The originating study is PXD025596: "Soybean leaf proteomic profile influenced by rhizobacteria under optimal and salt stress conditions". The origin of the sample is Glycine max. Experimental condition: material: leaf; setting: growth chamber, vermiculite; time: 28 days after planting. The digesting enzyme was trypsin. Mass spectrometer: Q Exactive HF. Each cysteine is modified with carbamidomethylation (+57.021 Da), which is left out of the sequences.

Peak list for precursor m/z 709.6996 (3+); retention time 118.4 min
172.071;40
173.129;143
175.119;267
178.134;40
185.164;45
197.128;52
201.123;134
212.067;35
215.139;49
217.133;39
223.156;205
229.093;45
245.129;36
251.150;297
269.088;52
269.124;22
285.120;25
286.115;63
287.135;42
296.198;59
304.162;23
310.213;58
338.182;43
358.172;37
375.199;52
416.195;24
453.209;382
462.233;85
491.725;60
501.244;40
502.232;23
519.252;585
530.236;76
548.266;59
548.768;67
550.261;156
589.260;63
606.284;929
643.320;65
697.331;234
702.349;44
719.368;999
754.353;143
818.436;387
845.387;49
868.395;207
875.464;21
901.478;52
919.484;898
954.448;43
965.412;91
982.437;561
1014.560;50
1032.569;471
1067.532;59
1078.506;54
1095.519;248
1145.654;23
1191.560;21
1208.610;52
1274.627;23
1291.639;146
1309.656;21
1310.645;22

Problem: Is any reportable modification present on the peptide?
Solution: No modification to report.

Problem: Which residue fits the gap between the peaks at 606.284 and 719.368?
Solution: The two peaks differ by 113.084; this matches leucine or isoleucine (L/I), residue mass 113.084.

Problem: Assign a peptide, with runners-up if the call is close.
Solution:
1. HLSDPFGNNLLTVISGSAER (99%)

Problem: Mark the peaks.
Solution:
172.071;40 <internal GN>
173.129;143 <internal LS-CO>
175.119;267 <y1>
178.134;40 <none>
185.164;45 <none>
197.128;52 <internal LT-H2O>
201.123;134 <internal LS>
212.067;35 <none>
215.139;49 <internal LT>
217.133;39 <internal PF-CO>
223.156;205 <a2>
229.093;45 <internal NN>
245.129;36 <internal PF>
251.150;297 <b2>
269.088;52 <none>
269.124;22 <none>
285.120;25 <none>
286.115;63 <internal GNN>
287.135;42 <y2-NH3>
296.198;59 <none>
304.162;23 <y2>
310.213;58 <none>
338.182;43 <b3>
358.172;37 <y3-NH3>
375.199;52 <y3>
416.195;24 <internal PFGN>
453.209;382 <b4>
462.233;85 <y4>
491.725;60 <b9++>
501.244;40 <y5-H2O>
502.232;23 <none>
519.252;585 <y5>
530.236;76 <internal PFGNN>
548.266;59 <b10++>
548.768;67 <b10++ M+1>
550.261;156 <b5>
589.260;63 <y6-NH3>
606.284;929 <y6>
643.320;65 <internal PFGNNL>
697.331;234 <b6>
702.349;44 <none>
719.368;999 <y7>
754.353;143 <b7>
818.436;387 <y8>
845.387;49 <none>
868.395;207 <b8>
875.464;21 <none>
901.478;52 <y9-H2O>
919.484;898 <y9>
954.448;43 <a9>
965.412;91 <b9-NH3>
982.437;561 <b9>
1014.560;50 <y10-H2O>
1032.569;471 <y10>
1067.532;59 <a10>
1078.506;54 <none>
1095.519;248 <b10>
1145.654;23 <y11>
1191.560;21 <none>
1208.610;52 <b11>
1274.627;23 <none>
1291.639;146 <b12-H2O>
1309.656;21 <b12>
1310.645;22 <none>